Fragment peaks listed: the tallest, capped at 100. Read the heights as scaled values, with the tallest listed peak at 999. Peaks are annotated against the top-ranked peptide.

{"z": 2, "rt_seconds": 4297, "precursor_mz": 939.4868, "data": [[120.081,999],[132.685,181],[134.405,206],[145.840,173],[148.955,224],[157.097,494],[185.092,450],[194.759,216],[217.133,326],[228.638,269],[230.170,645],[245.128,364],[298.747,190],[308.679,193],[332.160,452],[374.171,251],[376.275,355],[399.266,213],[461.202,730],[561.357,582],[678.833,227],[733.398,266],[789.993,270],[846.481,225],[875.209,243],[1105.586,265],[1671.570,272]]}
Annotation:
- y1 +K[TMT6plex], 376.275
- y3 +AN, 561.357
- y5 +GD, 733.398
- y6 +L, 846.481
- y9 +GMA, 1105.586
- b2 +SP, 185.092
- b3 +F, 332.160
- b4 +E, 461.202
- a2, 157.097
- internal-PF-CO, 217.133
- internal-PF, 245.128
- internal-PFE, 374.171
- immonium F, 120.081
- intact tag, 230.170
Sequences that fit:
1) SPFEVNVGMALGDANK[TMT6plex], 99%
Modifications: a TMT 6/10/11-plex tag on K16 | Theoretical neutral mass: 1876.9556 Da | Protein: Filamin C (FLNC, A0A5F9DNN5) | Protein positions: 265-280 | Protein's organism: Oryctolagus cuniculus | Order taken from the database: S1-P2, V5-V7, G8-A10, G12-D13, A14-N15

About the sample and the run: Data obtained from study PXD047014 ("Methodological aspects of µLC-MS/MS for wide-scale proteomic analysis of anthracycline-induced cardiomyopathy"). Sample from Oryctolagus cuniculus. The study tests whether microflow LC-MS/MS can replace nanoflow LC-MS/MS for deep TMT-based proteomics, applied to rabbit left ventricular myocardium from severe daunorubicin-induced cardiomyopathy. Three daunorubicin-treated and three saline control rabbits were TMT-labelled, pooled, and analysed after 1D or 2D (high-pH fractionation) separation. The sample: strain: New Zealand White; material: left ventricular myocardium; tmt channels: daunorubicin-treated and saline control, 3 animals each. Peptides were generated by digestion with trypsin. Note that the data were acquired on Q Exactive with HCD fragmentation.